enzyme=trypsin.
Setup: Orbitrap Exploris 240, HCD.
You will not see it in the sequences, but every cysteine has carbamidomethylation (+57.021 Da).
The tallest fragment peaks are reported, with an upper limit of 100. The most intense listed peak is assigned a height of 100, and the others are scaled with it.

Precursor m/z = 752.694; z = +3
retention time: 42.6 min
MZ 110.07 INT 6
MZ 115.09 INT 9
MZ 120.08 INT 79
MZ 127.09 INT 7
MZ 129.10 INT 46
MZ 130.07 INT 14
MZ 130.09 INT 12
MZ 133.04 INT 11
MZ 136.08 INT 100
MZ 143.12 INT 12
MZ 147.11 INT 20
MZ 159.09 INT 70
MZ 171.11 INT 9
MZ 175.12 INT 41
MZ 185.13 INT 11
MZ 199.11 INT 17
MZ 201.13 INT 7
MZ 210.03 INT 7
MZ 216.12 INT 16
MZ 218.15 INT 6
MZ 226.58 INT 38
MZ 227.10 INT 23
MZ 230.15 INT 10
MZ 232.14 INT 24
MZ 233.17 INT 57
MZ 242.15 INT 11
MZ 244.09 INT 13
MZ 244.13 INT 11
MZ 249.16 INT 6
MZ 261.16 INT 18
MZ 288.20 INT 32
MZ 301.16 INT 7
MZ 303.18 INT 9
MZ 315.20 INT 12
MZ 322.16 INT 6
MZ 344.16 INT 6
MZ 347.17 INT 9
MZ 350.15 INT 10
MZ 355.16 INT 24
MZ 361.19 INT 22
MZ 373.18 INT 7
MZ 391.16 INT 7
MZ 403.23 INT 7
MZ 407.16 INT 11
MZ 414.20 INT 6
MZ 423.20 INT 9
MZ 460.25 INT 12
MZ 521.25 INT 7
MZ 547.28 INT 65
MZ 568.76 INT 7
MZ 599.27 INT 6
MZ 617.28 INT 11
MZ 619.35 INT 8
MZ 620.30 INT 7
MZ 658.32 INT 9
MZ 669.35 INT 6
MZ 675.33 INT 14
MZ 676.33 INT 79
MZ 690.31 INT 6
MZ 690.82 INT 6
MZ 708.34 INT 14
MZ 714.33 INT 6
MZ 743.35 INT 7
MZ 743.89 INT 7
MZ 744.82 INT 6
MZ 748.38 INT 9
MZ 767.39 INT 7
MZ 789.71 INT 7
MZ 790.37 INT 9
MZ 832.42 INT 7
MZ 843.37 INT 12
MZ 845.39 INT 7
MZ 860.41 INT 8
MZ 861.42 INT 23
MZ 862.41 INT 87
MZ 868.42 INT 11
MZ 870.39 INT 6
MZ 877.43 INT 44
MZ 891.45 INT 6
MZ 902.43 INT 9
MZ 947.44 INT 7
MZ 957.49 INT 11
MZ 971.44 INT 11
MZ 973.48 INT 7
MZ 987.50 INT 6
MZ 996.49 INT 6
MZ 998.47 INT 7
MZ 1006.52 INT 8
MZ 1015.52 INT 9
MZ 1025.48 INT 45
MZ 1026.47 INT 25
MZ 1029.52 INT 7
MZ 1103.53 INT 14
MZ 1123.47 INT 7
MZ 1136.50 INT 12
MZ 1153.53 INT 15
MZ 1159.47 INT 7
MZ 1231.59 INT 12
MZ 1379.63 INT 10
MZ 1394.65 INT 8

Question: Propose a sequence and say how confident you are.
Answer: FITKEEEPEQYWQ[+0.9840]SVGER
How sure: high, 99%
Could also be: n/a

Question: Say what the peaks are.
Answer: [(120.08, "Imm-F"), (136.08, "Imm-Y"), (159.09, "Imm-W"), (175.12, "y(1)"), (199.11, "int(EP-CO)"), (227.10, "int(EP)"), (230.15, "int(TK)"), (233.17, "a(2)"), (244.13, "int(SVG)"), (261.16, "b(2)"), (322.16, "int(YW-CO)"), (344.16, "y(3)-NH3"), (350.15, "int(YW)"), (355.16, "int(PEQ)"), (361.19, "y(3)"), (423.20, "y(7)-NH3^2"), (460.25, "y(4)"), (547.28, "y(5)"), (568.76, "y(9)-NH3^2"), (619.35, "b(5)"), (658.32, "y(6)-H2O"), (676.33, "y(6)"), (690.31, "y(11)^2"), (748.38, "b(6)"), (860.41, "b(7)-NH3"), (862.41, "y(7)"), (877.43, "b(7)"), (1025.48, "y(8)"), (1103.53, "b(9)"), (1136.50, "y(9)-NH3"), (1153.53, "y(9)"), (1231.59, "b(10)"), (1379.63, "y(11)"), (1394.65, "b(11)")]

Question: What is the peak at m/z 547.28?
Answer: The peak at m/z 547.28 comes from y(5), that is, the last 5 residues (SVGER), charge 1+.